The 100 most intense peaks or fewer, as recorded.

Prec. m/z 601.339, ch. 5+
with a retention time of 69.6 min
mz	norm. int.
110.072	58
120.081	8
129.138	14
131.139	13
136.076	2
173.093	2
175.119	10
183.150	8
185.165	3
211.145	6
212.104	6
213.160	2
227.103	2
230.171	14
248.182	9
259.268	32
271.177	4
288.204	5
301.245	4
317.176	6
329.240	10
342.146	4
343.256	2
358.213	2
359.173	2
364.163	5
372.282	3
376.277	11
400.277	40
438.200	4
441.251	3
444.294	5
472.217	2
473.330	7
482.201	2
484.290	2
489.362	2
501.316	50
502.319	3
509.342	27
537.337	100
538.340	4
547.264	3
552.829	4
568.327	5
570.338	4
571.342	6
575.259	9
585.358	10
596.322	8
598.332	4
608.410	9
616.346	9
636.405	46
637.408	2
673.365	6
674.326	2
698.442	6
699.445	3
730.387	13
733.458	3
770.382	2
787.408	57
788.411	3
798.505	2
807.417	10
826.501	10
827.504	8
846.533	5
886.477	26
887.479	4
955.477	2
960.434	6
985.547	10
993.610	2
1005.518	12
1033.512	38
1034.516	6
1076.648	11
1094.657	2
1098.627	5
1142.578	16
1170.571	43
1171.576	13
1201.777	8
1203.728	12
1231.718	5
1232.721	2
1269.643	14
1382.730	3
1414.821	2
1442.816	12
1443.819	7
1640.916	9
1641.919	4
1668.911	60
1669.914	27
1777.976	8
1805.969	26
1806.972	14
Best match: (+229.16)-VAHVPLFTHPNPEHVLVVGGGDGGVIR
Reliability: 0.99
Modifications: a TMT 6/10/11-plex tag on the N-terminus
Monoisotopic mass: 3001.6453 Da
Share of listed intensity explained: 72%
Cleavages seen: 22 of 26
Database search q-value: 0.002
Protein: Polyamine aminopropyltransferase (speE, P70998)
Position in protein: 66-92
Taxon: Bacillus subtilis
Residues whose order the peaks leave open: L6-F7, P10-N11, P12-E13, G24-V25
Ion assignments:
m/z 175.119: y1 +R
m/z 288.204: y2 +I
m/z 444.294: y4 +GV
m/z 501.316: y5 +G
m/z 616.346: y6 +D
m/z 673.365: y7 +G
m/z 730.387: y8 +G
m/z 787.408: y9 +G
m/z 886.477: y10 +V
m/z 985.547: y11 +V
m/z 1098.627: y12 +L
m/z 329.240: b1 +(+229.16)-V
m/z 400.277: b2 +A
m/z 537.337: b3 +H
m/z 636.405: b4 +V
m/z 733.458: b5 +P
m/z 993.610: b7 +LF
m/z 1094.657: b8 +T
m/z 1231.718: b9 +H
m/z 1442.816: b11 +PN
m/z 1668.911: b13 +PE
m/z 1805.969: b14 +H
m/z 271.177: y2-NH3
m/z 484.290: y5-NH3
m/z 598.332: y6-H2O
m/z 770.382: y9-NH3
m/z 1076.648: b8-H2O
m/z 301.245: a1
m/z 372.282: a2
m/z 509.342: a3
m/z 608.410: a4
m/z 1203.728: a9
m/z 1414.821: a11
m/z 1640.916: a13
m/z 1777.976: a14
m/z 183.150: int PL-CO
m/z 185.165: int VL-CO
m/z 211.145: int PL
m/z 212.104: int PN
m/z 213.160: int VL
m/z 227.103: int PE
m/z 358.213: int PLF
m/z 364.163: int PEH
m/z 438.200: int PNPE
m/z 575.259: int PNPEH
m/z 596.322: int PLFTH
m/z 674.326: int PNPEHV
m/z 110.072: immonium H
m/z 120.081: immonium F
m/z 230.171: whole tag
m/z 129.138: tag reporter
m/z 131.139: tag reporter
m/z 502.319: y5 13C
m/z 538.340: b3 13C
m/z 637.408: b4 13C
m/z 788.411: y9 13C
m/z 887.479: y10 13C
m/z 1232.721: b9 13C
m/z 1443.819: b11 13C
m/z 1641.919: a13 13C
m/z 1669.914: b13 13C
m/z 1806.972: b14 13C

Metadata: The material is from Bacillus subtilis PY79. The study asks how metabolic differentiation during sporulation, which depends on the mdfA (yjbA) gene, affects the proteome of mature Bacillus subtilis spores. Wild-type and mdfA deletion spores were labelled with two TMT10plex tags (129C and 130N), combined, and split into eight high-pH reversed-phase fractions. Conditions of this sample: strain: PY79; material: mature spores; extract: high pH reversed-phase peptide fraction; fraction: 6. The digesting enzyme was trypsin. What were the spectra measured on? Orbitrap Fusion.